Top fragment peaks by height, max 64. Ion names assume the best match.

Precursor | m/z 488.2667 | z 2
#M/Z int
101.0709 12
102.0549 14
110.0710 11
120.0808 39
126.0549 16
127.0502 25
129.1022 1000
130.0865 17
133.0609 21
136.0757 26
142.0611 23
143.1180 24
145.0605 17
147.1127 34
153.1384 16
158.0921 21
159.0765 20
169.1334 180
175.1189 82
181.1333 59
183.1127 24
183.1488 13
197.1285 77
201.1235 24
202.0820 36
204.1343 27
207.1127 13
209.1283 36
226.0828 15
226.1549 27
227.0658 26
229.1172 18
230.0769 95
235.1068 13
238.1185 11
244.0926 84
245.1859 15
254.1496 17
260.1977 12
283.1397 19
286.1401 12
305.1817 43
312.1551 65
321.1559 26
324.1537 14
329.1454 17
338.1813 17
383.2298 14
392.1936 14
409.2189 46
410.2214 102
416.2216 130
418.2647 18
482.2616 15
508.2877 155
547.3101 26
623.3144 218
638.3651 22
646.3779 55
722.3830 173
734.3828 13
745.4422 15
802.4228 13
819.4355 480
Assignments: y1 +R (175.1189); y2 +Y (338.1813); y3 +A (409.2189); y4 +V (508.2877); y5 +D (623.3144); y6 +V (722.3830); y7 +P (819.4355); y7²⁺ (410.2214); b2 +(+57.02)-VP (254.1496); y1-NH3 (158.0921); y2-NH3 (321.1559); y3-NH3 (392.1936); a1 (129.1022); a2 (226.1549); int. PV-CO (169.1334); int. PV (197.1285); int. AY-CO (207.1127); int. AY (235.1068); int. DVA (286.1401); int. PVD (312.1551); int. PVDVA (482.2616); immonium Y (136.0757)
Putative IDs:
1. (+57.02)-VPVDVAYR | fairly high
Mods: carbamidomethylation on the N-terminus
Molecular formula: C44H70N12O13
Calculated monoisotopic mass: 974.5185 Da
Precursor mass error: +0.3 ppm
Matched intensity: 70%
Backbone bonds with an ion: 7 of 7
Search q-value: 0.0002
Observed mass: 974.519 Da
Order taken from the database: none

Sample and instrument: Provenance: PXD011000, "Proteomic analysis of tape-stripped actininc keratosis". The analysed material came from Homo sapiens. Sample details: material: skin stratum corneum (tape strip); clinical group: actinic keratosis lesion. Protein cleavage by trypsin. Instrument and fragmentation method: Q Exactive, HCD.